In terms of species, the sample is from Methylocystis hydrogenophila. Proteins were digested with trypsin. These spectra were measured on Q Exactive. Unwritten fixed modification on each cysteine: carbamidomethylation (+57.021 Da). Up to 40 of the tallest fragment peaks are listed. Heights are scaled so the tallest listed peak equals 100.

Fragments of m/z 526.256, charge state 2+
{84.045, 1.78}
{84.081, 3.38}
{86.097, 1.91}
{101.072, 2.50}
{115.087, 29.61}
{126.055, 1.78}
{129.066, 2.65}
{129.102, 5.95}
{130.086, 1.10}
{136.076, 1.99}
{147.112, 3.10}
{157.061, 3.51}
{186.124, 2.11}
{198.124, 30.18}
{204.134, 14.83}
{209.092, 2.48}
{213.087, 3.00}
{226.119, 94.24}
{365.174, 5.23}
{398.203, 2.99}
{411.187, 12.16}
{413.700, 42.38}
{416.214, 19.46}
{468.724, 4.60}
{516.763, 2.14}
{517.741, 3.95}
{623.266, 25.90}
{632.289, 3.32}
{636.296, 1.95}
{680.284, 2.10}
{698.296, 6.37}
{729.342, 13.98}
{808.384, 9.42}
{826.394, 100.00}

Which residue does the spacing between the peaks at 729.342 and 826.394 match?
Gap of 97.052 observed, consistent with residue mass 97.053 for proline (P).

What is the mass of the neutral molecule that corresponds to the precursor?
Subtract 1.00728 from the m/z and multiply the result by 2: 1050.497 Da.

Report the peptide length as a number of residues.
10 residues long.

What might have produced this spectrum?
PQPPSEPDGK
Conf.: almost certain
Could also be: nothing close

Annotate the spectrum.
147.112 -> y1 | 204.134 -> y2 | 416.214 -> y4 | 632.289 -> y6 | 729.342 -> y7 | 365.174 -> y7++ | 826.394 -> y8 | 413.700 -> y8++ | 226.119 -> b2 | 636.296 -> b6 | 129.102 -> y1-H2O | 130.086 -> y1-NH3 | 186.124 -> y2-H2O | 398.203 -> y4-H2O | 808.384 -> y8-H2O | 468.724 -> y9-H2O++ | 209.092 -> b2-NH3 | 198.124 -> a2 | 517.741 -> prec-NH3++ | 213.087 -> internal PD | 411.187 -> internal PPSE | 623.266 -> internal PPSEPD | 84.045 -> immonium E-H2O | 84.081 -> immonium K-NH3 | 101.072 -> immonium Q

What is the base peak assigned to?
It is y8 at m/z 826.394: the last 8 residues (PPSEPDGK), charge 1+.

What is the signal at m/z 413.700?
For m/z 413.700, the assignment is y8++: the last 8 residues (PPSEPDGK), charge 2+.

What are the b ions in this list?
b2 and b6.

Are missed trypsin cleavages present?
No missed cleavages.